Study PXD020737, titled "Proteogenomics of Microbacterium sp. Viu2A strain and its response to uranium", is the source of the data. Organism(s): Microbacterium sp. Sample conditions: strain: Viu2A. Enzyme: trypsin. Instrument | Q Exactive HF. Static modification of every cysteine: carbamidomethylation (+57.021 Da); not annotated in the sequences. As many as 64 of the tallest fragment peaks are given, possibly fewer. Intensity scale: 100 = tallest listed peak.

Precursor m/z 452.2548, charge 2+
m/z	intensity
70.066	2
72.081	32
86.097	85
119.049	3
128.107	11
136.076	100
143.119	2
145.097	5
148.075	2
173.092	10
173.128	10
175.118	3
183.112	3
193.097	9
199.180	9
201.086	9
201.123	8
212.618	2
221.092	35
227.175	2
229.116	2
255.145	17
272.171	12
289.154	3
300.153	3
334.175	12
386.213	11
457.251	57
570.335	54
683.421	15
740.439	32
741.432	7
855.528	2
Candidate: YGLLANPR
Confidence in the match: very high, 99%
Alternative assignments: none found
Explained intensity: 80%; Observed mass: 902.495 Da; Order not fixed by the main ion series: none
Fragment ions: imm(P) at 70.07, imm(L/I) at 86.10, imm(Y) at 136.08, y1 at 175.12, a2 at 193.10, internal-LL-CO at 199.18, b2 at 221.09, internal-LL at 227.18, y2-NH3 at 255.15, y2 at 272.17, b3 at 334.18, y3 at 386.21, y4 at 457.25, y5 at 570.34, y6 at 683.42, y7 at 740.44